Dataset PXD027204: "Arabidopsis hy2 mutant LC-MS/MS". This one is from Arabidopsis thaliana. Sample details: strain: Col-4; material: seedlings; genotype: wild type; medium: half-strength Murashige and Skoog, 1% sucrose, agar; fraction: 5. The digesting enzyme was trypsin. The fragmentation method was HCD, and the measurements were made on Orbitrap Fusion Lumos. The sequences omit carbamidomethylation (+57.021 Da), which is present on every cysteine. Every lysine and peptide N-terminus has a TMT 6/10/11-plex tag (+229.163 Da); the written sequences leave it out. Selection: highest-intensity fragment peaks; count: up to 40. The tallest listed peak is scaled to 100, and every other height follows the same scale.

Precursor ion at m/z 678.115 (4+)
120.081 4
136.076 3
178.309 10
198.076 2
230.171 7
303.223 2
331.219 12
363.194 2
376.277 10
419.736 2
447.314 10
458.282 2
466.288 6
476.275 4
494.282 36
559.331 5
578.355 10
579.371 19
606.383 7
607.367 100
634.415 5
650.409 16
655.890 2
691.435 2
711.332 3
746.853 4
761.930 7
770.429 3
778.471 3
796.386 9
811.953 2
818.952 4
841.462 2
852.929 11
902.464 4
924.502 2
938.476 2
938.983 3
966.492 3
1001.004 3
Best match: LDTPNATMNPDAVLVQSLMAK + a sodium ion in place of a proton (+21.982 Da) (site open) (90%)
Matched peaks: whole tag at 230.171 | y1 at 376.277 | y2 at 447.314 | b2 at 458.282 | b3 at 559.331 | y3 at 578.355 | y4 at 691.435 | y12^2 at 761.930 | b5 at 770.429 | y5 at 778.471 | y13^2 at 818.952 | b6 at 841.462 | b7-18 at 924.502